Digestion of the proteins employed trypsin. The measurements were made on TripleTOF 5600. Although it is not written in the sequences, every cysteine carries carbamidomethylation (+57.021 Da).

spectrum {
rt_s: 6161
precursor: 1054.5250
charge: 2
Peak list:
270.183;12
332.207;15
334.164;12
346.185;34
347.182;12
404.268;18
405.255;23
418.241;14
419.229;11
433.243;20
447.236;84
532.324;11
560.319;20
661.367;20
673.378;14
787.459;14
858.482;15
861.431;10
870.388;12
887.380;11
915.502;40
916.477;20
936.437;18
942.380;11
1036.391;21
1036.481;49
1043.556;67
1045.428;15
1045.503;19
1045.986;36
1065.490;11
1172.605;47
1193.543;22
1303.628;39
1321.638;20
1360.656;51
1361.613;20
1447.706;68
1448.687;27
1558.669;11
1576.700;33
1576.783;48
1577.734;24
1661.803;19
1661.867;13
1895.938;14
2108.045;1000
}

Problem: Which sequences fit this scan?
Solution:
  VLGYVESGMEQGANLITGGGR: confident, 99%

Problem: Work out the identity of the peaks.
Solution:
346.185 y4
447.236 y5 +T
560.319 y6 +I
858.482 y9 +ANL
915.502 y10 +G
1043.556 y11 +Q
1172.605 y12 +E
1303.628 y13 +M
1360.656 y14 +G
1447.706 y15 +S
270.183 b3 +VLG
433.243 b4 +Y
661.367 b6 +VE
936.437 b9 +SGM
1065.490 b10 +E
1193.543 b11 +Q
1661.803 b16
1045.503 p-H2O++
2108.045 p

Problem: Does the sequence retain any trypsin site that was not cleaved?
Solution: None were missed.

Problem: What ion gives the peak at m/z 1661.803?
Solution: Ion: b16. m/z: 1661.803. Corresponds to the first 16 residues (VLGYVESGMEQGANLI), charge 1+.